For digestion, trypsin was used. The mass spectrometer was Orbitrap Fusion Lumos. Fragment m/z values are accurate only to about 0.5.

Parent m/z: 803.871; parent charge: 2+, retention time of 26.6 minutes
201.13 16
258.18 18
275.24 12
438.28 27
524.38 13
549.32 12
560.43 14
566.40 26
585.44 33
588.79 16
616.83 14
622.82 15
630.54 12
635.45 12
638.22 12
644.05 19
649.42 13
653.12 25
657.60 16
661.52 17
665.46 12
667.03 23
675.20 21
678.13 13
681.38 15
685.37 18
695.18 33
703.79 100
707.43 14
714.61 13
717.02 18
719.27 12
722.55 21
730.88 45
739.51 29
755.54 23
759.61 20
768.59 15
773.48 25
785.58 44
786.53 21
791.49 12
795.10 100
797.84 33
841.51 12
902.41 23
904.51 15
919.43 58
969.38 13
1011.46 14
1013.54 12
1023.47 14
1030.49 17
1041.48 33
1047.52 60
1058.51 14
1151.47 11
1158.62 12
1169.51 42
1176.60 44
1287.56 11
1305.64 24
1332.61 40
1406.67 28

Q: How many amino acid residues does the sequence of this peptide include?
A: Residues: 13.

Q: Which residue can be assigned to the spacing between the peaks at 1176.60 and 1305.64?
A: Difference 129.04, in line with glutamate (E) (residue mass 129.04).

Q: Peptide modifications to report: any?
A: No.

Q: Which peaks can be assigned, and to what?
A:
- 275.24: y2 +QK
- 438.28: y3 +Y
- 566.40: y4 +Q
- 919.43: y7 +DTH
- 1047.52: y8 +K
- 524.38: y8(2+)
- 1176.60: y9 +E
- 588.79: y9(2+)
- 1305.64: y10 +E
- 1406.67: y11 +T
- 703.79: y11(2+)
- 768.59: y12(2+) +E
- 201.13: b2 +AE
- 904.51: b8
- 1041.48: b9 +H
- 1169.51: b10 +Q
- 585.44: b10(2+)
- 1332.61: b11 +Y
- 667.03: b11(2+)
- 730.88: b12(2+) +Q
- 258.18: y2-NH3
- 549.32: y4-NH3
- 685.37: y5-H2O
- 902.41: y7-NH3
- 1030.49: y8-NH3
- 1158.62: y9-H2O
- 1023.47: b9-H2O
- 1151.47: b10-H2O
- 795.10: parent-H2O(2+)

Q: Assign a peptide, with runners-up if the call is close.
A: AETEEKDTHQYQK, 99%

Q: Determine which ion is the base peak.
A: The identity of the m/z 703.79 peak is y11(2+): the last 11 residues (TEEKDTHQYQK), charge 2+.

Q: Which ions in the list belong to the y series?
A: y2, y3, y4, y7, y8, y9, y10, y11 and y12.

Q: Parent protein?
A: Hemogen isoform X2 (HEMGN, A0ABM5FRJ9), residues 46 to 58.

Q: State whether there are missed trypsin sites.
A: 1, after K6.